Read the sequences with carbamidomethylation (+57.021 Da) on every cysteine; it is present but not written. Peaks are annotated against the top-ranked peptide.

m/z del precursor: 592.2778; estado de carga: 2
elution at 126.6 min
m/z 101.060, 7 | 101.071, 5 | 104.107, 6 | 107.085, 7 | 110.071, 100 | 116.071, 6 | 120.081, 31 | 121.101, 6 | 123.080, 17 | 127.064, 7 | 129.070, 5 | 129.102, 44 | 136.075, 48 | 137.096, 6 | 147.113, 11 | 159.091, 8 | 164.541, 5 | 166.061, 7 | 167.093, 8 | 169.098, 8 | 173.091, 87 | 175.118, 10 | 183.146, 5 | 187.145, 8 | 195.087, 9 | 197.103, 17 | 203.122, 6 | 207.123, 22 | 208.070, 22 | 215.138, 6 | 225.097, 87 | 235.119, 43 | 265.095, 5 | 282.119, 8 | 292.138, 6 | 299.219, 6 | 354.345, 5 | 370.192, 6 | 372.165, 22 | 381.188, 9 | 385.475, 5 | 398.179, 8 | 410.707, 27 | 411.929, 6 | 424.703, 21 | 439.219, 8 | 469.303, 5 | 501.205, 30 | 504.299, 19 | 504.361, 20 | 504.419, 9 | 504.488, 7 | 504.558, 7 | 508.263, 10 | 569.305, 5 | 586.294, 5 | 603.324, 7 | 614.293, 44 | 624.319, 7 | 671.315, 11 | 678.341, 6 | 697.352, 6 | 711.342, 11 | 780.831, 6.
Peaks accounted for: y2 173.091 | b2 225.097 | b3 372.165 | b4 501.205 | b5 614.293 | b6 711.342 | b7^2 424.703 | a2 197.103 | a5 586.294 | internal-PH-CO 207.123 | internal-PH 235.119 | internal-PHY 398.179 | imm. H 110.071 | imm. F 120.081 | imm. Y 136.075
Peptide call: SHFELPHYPG (near certain, 99%)
Modifications: none
Molecular formula: C56H74N14O15
Calculated mass: 1182.5458 Da
Error: -4.0 ppm
Bond coverage: 7 of 9
From protein: Mucin-7 (MUC7, Q8TAX7)
Residues: 41-50
Precursor neutral mass: 1182.541 Da
Residues the ladder does not order: S1-H2, P9-G10

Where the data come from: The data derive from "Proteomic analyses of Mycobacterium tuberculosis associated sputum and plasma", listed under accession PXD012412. The study covers Mycobacterium tuberculosis and Homo sapiens. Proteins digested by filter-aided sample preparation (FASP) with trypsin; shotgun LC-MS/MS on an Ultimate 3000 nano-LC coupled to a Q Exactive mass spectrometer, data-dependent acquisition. Recorded for this sample: extract: FASP tryptic digest. Peptides were produced with trypsin as the protease. Note that the data were acquired on Q Exactive with HCD fragmentation.